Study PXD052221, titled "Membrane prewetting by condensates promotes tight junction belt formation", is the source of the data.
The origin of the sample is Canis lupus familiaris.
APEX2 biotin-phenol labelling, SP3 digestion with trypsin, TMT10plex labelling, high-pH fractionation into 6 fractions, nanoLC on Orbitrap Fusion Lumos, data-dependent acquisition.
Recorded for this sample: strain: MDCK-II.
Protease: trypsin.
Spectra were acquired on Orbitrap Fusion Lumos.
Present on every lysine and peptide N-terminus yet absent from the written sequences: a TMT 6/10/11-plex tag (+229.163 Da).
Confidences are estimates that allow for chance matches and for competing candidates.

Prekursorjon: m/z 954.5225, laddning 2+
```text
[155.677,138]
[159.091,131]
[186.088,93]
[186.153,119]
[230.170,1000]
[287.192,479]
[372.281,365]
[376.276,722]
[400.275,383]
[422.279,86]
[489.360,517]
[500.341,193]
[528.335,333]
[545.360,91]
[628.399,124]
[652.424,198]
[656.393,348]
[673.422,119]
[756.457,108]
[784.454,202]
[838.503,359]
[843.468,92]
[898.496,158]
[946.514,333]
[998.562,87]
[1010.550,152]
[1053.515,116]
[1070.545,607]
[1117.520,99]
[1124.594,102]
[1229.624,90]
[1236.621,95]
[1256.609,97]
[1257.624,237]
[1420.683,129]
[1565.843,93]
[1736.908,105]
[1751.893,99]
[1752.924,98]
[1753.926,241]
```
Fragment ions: 159.091 (W immonium); 230.170 (tag ion); 287.192 (b1); 372.281 (a2); 376.276 (y1); 400.275 (b2); 489.360 (y2); 500.341 (a3); 528.335 (b3); 628.399 (a4); 652.424 (y3); 656.393 (b4); 756.457 (a5); 784.454 (b5); 838.503 (y4); 898.496 (b6); 1010.550 (y6); 1053.515 (b8-NH3); 1070.545 (b8); 1124.594 (y7)
Proposed peptide: GLQQQNGDWYLK
Posterior probability: 0.99
Mods: only the fixed ones
Calculated mass: 1907.0307 Da
Precursor mass error: -0.1 ppm
Residues the ladder does not order: G7-D8